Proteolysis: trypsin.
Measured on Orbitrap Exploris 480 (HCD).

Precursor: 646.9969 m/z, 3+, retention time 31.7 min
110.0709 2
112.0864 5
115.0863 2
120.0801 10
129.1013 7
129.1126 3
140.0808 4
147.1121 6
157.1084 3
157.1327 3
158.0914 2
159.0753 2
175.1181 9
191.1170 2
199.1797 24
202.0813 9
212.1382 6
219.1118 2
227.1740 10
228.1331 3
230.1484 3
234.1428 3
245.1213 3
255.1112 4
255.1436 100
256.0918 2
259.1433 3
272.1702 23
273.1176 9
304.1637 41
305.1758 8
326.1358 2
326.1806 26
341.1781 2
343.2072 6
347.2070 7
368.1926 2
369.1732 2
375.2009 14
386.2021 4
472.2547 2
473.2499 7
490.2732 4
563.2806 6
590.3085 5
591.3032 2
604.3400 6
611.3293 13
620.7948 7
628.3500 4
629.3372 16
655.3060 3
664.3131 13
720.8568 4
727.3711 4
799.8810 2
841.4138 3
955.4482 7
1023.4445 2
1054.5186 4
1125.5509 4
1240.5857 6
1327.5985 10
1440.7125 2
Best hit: ILNSAISN(deam)AVNNHGLDASK
ID confidence: very strong, 99%
Theoretical neutral mass: 1937.9807 Da | Precursor error: -6.1 ppm | Bond coverage: 14 of 18 | Precursor neutral mass: 1937.969 Da
Ion assignments:
a2+: 199.1797
y13++: 664.3131
b2+: 227.1740
y13+: 1327.5985
internal NSA: 273.1176
y3+: 305.1758
y9+: 955.4482
y1-H2O+: 129.1013
y12++: 620.7948
y11++: 563.2806
y12+: 1240.5857
y1+: 147.1121
y6+: 590.3085
y11+: 1125.5509
internal LNSA: 386.2021
y14++: 720.8568
y10+: 1054.5186
y7+: 727.3711
y8+: 841.4138
y13-H2O++: 655.3060
y2+: 234.1428
y16++: 799.8810
imm H: 110.0709
y14+: 1440.7125